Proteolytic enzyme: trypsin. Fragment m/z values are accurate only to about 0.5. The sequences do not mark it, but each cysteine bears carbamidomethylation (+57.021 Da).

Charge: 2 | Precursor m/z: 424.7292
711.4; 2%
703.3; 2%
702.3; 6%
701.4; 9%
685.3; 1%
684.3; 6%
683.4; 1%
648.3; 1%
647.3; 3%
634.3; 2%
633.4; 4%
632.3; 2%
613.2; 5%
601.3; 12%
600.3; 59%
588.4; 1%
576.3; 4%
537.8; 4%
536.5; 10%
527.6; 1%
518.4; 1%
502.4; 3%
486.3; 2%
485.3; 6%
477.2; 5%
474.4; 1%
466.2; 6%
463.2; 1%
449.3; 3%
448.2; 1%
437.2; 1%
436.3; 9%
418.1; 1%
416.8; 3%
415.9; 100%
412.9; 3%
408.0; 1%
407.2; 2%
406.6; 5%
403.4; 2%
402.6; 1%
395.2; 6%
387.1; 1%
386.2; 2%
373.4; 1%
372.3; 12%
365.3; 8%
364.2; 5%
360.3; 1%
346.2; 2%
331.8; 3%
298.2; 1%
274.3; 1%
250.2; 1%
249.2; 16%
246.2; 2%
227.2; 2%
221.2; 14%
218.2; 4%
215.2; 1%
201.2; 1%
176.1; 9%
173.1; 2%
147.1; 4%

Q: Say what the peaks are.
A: 147.1 (y1), 221.2 (a2), 249.2 (b2), 364.2 (b3), 372.3 (y3), 373.4 (y3 iso1), 415.9 (parent-H2O++), 449.3 (a4), 477.2 (b4), 485.3 (y4), 486.3 (y4 iso1), 600.3 (y5), 601.3 (y5 iso1), 701.4 (y6), 702.3 (b6), 703.3 (b6 iso1)

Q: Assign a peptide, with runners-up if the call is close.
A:
1) FTDLPQK 0.98

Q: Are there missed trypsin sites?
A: Missed sites: 0.

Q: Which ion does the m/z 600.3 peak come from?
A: m/z 600.3: y5, the last 5 residues (DLPQK), charge 1+.